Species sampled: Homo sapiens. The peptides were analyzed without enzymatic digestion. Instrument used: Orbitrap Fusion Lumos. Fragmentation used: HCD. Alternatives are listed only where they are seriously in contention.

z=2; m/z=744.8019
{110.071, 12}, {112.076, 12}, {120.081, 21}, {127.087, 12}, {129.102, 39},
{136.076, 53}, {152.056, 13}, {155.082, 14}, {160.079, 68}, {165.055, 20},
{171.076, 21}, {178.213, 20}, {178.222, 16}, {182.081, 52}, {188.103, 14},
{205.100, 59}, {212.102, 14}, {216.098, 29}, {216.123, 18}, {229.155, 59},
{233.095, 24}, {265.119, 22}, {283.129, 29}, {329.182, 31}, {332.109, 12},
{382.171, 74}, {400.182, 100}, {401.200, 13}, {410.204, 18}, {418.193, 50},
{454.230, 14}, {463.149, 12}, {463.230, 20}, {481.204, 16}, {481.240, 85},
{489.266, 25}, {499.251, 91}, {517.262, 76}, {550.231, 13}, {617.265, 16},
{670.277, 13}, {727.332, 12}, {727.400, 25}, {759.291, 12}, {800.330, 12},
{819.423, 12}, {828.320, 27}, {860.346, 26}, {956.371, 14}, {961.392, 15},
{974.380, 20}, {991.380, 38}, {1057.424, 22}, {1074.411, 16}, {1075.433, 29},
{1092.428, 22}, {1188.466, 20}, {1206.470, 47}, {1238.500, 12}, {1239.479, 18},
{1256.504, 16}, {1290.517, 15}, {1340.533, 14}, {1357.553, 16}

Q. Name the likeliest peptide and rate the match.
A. MTDDLDHYTNTY
Reliability: 99%

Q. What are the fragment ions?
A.
182.08 → y1
283.13 → y2
1256.50 → y10
1357.55 → y11
233.10 → b2
463.15 → b4
828.32 → b7
991.38 → b8
1092.43 → b9
1206.47 → b10
265.12 → y2-H2O
1238.50 → y10-H2O
1239.48 → y10-NH3
1340.53 → y11-NH3
670.28 → y11-H2O++
1074.41 → b9-H2O
1188.47 → b10-H2O
205.10 → a2
332.11 → internal-TDD
481.20 → internal-DLDH
110.07 → H immonium
136.08 → Y immonium

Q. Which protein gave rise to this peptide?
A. Glycine N-acyltransferase (GLYAT, Q6IB77), residues 65 to 76.